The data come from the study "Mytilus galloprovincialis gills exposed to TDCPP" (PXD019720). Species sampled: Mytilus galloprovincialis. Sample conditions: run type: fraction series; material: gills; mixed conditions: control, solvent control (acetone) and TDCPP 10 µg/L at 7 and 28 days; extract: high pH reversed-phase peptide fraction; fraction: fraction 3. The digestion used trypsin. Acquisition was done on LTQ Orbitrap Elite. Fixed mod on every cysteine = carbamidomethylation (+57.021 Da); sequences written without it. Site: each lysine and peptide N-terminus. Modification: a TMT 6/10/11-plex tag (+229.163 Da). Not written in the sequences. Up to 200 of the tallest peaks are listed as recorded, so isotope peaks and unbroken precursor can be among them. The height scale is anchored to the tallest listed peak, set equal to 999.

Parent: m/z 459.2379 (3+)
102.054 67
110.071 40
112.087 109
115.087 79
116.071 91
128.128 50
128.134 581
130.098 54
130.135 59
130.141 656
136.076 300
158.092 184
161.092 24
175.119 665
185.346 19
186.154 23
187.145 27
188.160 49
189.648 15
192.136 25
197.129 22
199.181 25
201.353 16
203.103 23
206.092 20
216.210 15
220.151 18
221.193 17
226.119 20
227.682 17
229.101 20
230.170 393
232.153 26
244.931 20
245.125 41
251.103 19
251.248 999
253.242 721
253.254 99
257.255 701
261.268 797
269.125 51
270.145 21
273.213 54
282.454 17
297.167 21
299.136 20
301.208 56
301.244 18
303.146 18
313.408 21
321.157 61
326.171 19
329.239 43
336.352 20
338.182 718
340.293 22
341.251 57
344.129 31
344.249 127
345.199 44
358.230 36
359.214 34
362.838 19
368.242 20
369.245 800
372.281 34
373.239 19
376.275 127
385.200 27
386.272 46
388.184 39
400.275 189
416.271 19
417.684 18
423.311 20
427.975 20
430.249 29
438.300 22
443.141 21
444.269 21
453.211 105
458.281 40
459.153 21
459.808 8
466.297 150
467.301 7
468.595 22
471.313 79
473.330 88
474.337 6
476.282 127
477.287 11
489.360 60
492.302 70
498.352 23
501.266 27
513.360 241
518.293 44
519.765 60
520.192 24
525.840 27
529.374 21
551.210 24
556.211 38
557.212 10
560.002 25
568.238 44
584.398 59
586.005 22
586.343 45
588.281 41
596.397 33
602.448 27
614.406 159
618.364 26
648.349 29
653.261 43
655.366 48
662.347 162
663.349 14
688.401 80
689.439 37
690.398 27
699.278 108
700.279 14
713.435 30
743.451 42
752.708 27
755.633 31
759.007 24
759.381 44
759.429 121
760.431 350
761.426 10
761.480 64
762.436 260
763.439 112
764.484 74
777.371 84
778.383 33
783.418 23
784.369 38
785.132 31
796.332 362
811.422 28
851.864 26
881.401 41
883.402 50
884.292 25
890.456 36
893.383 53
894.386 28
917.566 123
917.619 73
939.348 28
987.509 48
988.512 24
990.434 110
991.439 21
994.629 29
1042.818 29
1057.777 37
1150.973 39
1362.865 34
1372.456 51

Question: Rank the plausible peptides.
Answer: RPPPMDDYR
Confidence: 0.99

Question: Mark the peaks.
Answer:
ion	m/z
y1	175.12
y2	338.18
y3	453.21
y4	568.24
y5	699.28
y6	796.33
y7	893.38
y8	990.43
b1	386.27
b7++	519.77
y1-NH3	158.09
y2-NH3	321.16
y4-NH3	551.21
b2-NH3	466.30
int PMD	344.13
int PMDD	459.15
int PPMDD	556.21
int PPPMDD	653.26
imm(R-NH3)	112.09
imm(Y)	136.08
intact tag	230.17
reporter	128.13
reporter	128.13
reporter	130.14
reporter	130.14
b2-NH3 M+1	467.30
int PPMDD M+1	557.21
y5 M+1	700.28
y7 M+1	894.39
y8 M+1	991.44